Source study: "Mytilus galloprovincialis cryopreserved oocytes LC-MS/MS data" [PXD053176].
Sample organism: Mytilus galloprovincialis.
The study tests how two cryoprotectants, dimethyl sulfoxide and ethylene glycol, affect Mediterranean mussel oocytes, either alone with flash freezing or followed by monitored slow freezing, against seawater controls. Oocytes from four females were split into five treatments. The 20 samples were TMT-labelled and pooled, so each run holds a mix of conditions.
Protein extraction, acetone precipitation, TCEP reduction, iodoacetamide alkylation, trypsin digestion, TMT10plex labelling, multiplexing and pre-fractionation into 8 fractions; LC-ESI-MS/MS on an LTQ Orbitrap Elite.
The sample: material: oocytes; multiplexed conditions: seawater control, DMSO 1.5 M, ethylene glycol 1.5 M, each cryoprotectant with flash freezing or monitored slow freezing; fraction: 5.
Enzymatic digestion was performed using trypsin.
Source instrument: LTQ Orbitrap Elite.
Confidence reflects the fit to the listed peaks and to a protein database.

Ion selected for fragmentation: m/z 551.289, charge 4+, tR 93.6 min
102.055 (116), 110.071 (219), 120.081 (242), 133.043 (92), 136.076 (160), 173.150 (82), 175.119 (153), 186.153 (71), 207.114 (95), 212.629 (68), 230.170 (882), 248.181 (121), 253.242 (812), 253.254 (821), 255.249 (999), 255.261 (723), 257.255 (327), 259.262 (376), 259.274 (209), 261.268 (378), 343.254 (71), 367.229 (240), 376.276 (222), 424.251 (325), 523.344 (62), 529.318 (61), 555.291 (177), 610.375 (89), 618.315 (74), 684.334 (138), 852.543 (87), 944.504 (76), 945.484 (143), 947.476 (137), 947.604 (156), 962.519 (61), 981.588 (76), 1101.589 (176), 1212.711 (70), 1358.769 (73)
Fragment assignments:
E immonium: 102.055
H immonium: 110.071
F immonium: 120.081
C(cam) immonium: 133.043
b2++: 212.629
tag ion: 230.170
b1+: 367.229
y1+: 376.276
b2+: 424.251
y2+: 523.344
b3+: 555.291
y3+: 610.375
b4+: 684.334
y7+: 1358.769
Plausible peptides:
- (tmt)-HGMEC(cam)FDK(tmt)ESFK(tmt), probability 99%
Formula: C89[13C]12H155N20[15N]3O27S2 | Explained intensity: 31% | Bonds covered: 8 of 11 | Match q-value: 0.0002 | Measured neutral mass: 2201.127 Da